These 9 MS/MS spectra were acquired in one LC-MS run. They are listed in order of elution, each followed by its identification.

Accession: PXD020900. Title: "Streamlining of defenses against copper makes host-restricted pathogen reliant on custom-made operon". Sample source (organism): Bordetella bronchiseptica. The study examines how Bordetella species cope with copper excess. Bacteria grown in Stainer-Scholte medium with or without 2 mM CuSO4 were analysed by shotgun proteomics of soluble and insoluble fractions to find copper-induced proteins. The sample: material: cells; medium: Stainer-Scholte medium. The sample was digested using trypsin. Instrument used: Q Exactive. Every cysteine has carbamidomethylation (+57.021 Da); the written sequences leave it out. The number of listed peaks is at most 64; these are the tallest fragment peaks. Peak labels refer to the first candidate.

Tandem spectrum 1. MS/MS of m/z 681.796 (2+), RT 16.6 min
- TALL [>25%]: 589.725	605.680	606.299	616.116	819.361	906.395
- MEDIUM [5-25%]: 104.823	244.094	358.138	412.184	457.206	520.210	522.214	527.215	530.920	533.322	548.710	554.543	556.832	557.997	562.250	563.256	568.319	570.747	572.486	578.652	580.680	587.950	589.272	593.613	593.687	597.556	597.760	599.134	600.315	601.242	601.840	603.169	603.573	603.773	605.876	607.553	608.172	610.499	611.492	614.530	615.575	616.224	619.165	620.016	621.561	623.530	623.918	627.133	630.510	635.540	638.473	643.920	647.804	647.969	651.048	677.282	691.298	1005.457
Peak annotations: 244.094 is b3 | 358.138 is b4 | 457.206 is b5 | 527.215 is b6-NH3 | 691.298 is y6 | 819.361 is y8 | 906.395 is y9 | 1005.457 is y10
What it could be:
- GGENVSGAEGESNR - good
Modified residues: none
Share of listed intensity explained: 20%
Bond coverage: 5 of 13
Protein match: Chaperone protein ClpB (clpB, Q7WHB6)
Protein's organism: Bordetella bronchiseptica
Order not fixed by the main ion series: G1-E3, G7-A8, E9-R14

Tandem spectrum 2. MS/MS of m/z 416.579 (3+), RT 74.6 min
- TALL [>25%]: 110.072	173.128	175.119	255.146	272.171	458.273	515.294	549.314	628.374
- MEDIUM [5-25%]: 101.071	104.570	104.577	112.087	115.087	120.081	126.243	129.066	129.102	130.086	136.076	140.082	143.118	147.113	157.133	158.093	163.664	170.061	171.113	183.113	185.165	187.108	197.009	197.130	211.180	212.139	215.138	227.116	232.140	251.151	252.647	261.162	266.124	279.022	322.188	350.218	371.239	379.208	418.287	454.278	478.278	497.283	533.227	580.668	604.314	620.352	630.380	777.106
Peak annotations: 101.071 is imm(Q) | 110.072 is imm(H) | 112.087 is imm(R-NH3) | 143.118 is internal LG-CO | 158.093 is y1-NH3 | 171.113 is internal LG | 175.119 is y1 | 185.165 is a2 | 187.108 is internal SV | 197.130 is internal VP | 251.151 is internal LH | 255.146 is y2-NH3 | 266.124 is internal HQ | 272.171 is y2 | 350.218 is b3 | 371.239 is y3 | 379.208 is internal LHQ | 458.273 is y4 | 478.278 is b4 | 497.283 is y5-H2O | 515.294 is y5 | 549.314 is b5 | 620.352 is b6 | 628.374 is y6
What it could be:
- VLHQAALGSVPR - firm
Modified residues: none
Share of listed intensity explained: 63%
Bond coverage: 9 of 11
Order not fixed by the main ion series: V1-H3

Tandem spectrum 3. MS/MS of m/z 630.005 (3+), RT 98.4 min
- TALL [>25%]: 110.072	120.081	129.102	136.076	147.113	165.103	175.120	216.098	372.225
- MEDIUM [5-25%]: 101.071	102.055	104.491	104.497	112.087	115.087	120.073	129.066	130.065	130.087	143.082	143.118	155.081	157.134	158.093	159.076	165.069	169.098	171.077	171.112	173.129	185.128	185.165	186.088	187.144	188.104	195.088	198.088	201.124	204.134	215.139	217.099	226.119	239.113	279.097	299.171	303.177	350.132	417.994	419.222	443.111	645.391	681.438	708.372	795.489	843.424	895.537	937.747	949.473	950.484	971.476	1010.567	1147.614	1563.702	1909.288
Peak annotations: 101.071 is imm(Q) | 110.072 is imm(H) | 129.102 is y1-H2O | 130.087 is y1-NH3 | 147.113 is y1 | 188.104 is a2 | 198.088 is b2-H2O | 201.124 is y2-NH3 | 216.098 is b2 | 299.171 is internal GQI | 419.222 is y4 | 645.391 is y6 | 895.537 is y8 | 1010.567 is y9 | 1147.614 is y10
What it could be:
- NTGQIVAGHDIHIINSAK - good
Modified residues: none
Share of listed intensity explained: 29%
Bond coverage: 7 of 17
Order not fixed by the main ion series: N1-T2, G3-G8, I11-H12, N15-A17

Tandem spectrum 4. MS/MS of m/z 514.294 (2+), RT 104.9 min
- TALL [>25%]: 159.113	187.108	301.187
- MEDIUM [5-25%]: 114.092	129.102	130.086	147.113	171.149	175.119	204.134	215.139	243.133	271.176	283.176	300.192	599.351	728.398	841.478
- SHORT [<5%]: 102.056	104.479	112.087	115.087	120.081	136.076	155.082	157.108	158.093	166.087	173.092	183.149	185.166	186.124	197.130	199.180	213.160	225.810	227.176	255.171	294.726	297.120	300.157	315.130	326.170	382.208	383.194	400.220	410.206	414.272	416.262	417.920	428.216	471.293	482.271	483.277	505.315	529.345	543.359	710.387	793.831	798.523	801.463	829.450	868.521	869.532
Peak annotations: 102.056 is imm(E) | 129.102 is y1-H2O | 130.086 is y1-NH3 | 147.113 is y1 | 155.082 is internal PG | 159.113 is a2 | 185.166 is internal VL-CO | 186.124 is y2-H2O | 187.108 is b2 | 204.134 is y2 | 213.160 is internal VL | 215.139 is internal LE-CO | 243.133 is internal LE | 283.176 is y3-H2O | 300.157 is internal LEG | 300.192 is b3 | 301.187 is y3 | 315.130 is internal EGAG | 414.272 is y4 | 471.293 is y5 | 599.351 is y7 | 710.387 is y8-H2O | 728.398 is y8 | 841.478 is y9
What it could be:
- SVLEGAGLPGK - firm
Modified residues: none
Share of listed intensity explained: 75%
Bond coverage: 8 of 10
Protein match: DNA gyrase subunit B (gyrB, A0ABR4RHH0)
Protein's organism: Bordetella bronchiseptica
Order not fixed by the main ion series: S1-V2, G5-A6

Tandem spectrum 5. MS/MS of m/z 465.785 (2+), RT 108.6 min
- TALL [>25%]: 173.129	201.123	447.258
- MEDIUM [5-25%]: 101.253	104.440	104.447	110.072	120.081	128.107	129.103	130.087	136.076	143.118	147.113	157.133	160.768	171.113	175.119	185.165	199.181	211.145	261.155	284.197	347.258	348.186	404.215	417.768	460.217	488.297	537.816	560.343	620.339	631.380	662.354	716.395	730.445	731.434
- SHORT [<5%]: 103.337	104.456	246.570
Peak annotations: 129.103 is y1-H2O | 130.087 is y1-NH3 | 143.118 is internal VA-CO | 147.113 is y1 | 171.113 is internal VA | 173.129 is a2 | 201.123 is b2 | 284.197 is internal LVA | 348.186 is y4 | 447.258 is y5 | 560.343 is y6 | 631.380 is y7 | 730.445 is y8
What it could be:
- SLVAIVGGSK - firm
Modified residues: none
Share of listed intensity explained: 56%
Bond coverage: 6 of 9
Protein match: Phosphoglycerate kinase (pgk, Q7WMK9)
Protein's organism: Bordetella bronchiseptica
Order not fixed by the main ion series: S1-L2, G7-S9

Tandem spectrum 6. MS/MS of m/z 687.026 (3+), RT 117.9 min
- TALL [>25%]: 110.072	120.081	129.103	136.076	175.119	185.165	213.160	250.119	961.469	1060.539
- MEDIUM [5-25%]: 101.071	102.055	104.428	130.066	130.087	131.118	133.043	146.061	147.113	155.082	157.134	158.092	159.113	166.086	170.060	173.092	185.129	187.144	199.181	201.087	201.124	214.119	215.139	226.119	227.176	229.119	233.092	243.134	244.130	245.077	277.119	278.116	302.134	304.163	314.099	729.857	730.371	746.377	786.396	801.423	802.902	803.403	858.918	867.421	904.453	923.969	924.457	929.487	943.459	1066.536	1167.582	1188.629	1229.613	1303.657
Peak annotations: 101.071 is imm(Q) | 102.055 is imm(E) | 158.092 is y1-NH3 | 175.119 is y1 | 185.165 is a2 | 213.160 is b2 | 302.134 is internal DSV | 304.163 is y2 | 746.377 is y6 | 802.902 is y15++ | 803.403 is y7 | 858.918 is y16-NH3++ | 867.421 is y16++ | 904.453 is y8 | 923.969 is y17++ | 943.459 is y9-H2O | 961.469 is y9 | 1060.539 is y10 | 1188.629 is y11 | 1303.657 is y12
What it could be:
- VLIEDSVDKVGTGSQQVER - firm
Modified residues: none
Share of listed intensity explained: 41%
Bond coverage: 12 of 18
Protein match: Methyl-accepting chemotaxis protein (tar, A0A0H3LMJ3)
Protein's organism: Bordetella bronchiseptica
Order not fixed by the main ion series: V1-L2, D5-V7, S14-V17
Another precursor seems to contribute: NYGGVIYQTHGAANNDVLR, charge 3, m/z 688.01; its peaks: 278.116 is b2 | 801.423 is y7 | 929.487 is y9 | 1066.536 is y10 | 1167.582 is y11

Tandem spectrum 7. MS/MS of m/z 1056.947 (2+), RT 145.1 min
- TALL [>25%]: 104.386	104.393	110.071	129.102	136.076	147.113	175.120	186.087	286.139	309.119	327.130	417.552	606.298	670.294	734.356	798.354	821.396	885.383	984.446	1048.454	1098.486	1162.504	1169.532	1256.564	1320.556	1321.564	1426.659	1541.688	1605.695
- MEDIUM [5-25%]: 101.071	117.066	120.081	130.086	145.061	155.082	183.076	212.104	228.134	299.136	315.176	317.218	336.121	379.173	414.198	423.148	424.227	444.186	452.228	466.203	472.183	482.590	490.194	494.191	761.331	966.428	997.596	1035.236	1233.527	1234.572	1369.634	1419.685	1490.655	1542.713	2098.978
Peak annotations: 120.081 is imm(F) | 136.076 is imm(Y) | 175.120 is y1 | 183.076 is b2-H2O | 186.087 is internal GAG | 286.139 is internal DGL | 315.176 is y3-CH4SO | 327.130 is b4-H2O | 379.173 is y3 | 423.148 is internal GSYD | 466.203 is y4 | 490.194 is b5-H2O | 606.298 is y6-CH4SO | 670.294 is y6 | 734.356 is y8-CH4SO | 798.354 is y8 | 885.383 is y9 | 984.446 is y10-CH4SO | 1048.454 is y10 | 1098.486 is y11-CH4SO | 1162.504 is y11 | 1169.532 is y12-CH4SO | 1233.527 is y12 | 1256.564 is y13-CH4SO | 1320.556 is y13 | 1321.564 is y13 isotope | 1426.659 is y15-CH4SO | 1490.655 is y15 | 1541.688 is y16-CH4SO | 1605.695 is y16
What it could be:
- EAGSYDGLSANYSGAGFSGM(ox)R - firm
Modified residues: oxidation on M20
Share of listed intensity explained: 61%
Bond coverage: 12 of 20
Protein match: Ubiquinol oxidase subunit 2 (cyoA_1, A0ABR4RC08)
Protein's organism: Bordetella bronchiseptica
Order not fixed by the main ion series: E1-Y5, G7-L8, G14-A15, G16-F17, G19-M20

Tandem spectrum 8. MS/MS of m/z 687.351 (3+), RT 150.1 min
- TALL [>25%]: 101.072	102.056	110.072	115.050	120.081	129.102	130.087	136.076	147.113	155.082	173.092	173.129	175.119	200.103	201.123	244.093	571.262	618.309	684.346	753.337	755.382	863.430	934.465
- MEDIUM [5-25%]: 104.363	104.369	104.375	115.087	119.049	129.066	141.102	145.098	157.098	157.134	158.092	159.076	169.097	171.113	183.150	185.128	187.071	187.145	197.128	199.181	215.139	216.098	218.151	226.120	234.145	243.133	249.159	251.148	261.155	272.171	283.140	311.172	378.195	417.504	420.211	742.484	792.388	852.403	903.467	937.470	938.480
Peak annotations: 101.072 is imm(Q) | 110.072 is imm(H) | 129.102 is y1-H2O | 130.087 is y1-NH3 | 136.076 is imm(Y) | 147.113 is y1 | 201.123 is y2-NH3 | 218.151 is y2 | 378.195 is b7++ | 571.262 is b5 | 684.346 is b6 | 755.382 is b7 | 792.388 is y7 | 863.430 is y8 | 934.465 is y9
What it could be:
- HYQAALAQATAAATNDMIAK - good
Modified residues: none
Share of listed intensity explained: 36%
Bond coverage: 8 of 19
Protein match: Periplasmic solute-binding protein (smoM, A0A0H3LLC8)
Protein's organism: Bordetella bronchiseptica
Order not fixed by the main ion series: H1-A5, Q8-A11, T14-I18

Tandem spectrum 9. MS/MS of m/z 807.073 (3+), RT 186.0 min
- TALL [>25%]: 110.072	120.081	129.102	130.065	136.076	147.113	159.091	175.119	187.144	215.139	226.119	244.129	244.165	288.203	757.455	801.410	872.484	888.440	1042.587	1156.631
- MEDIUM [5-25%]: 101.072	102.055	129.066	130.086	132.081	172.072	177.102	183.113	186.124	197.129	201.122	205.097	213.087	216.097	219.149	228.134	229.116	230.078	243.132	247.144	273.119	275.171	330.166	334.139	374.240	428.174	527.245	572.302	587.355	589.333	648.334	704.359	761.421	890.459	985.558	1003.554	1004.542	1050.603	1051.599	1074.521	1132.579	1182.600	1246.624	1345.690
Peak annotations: 101.072 is imm(Q) | 102.055 is imm(E) | 129.102 is y1-H2O | 130.086 is y1-NH3 | 136.076 is imm(Y) | 147.113 is y1 | 159.091 is imm(W) | 275.171 is y2 | 374.240 is y3 | 428.174 is internal PDSQ | 527.245 is internal PDSQV | 572.302 is y5-NH3 | 589.333 is y5 | 648.334 is b5 | 704.359 is y6 | 761.421 is b6 | 801.410 is y7 | 888.440 is y8 | 890.459 is b7 | 1003.554 is b8 | 1074.521 is y9 | 1132.579 is b9 | 1246.624 is b10 | 1345.690 is b11
What it could be:
- KLDYQLELENVWSPDSQVQK - firm
Modified residues: none
Share of listed intensity explained: 40%
Bond coverage: 14 of 19
Protein match: Glutathione S-transferase (L490_1744, A0ABR4RDK6)
Protein's organism: Bordetella bronchiseptica
Order not fixed by the main ion series: K1-Q5, S16-Q17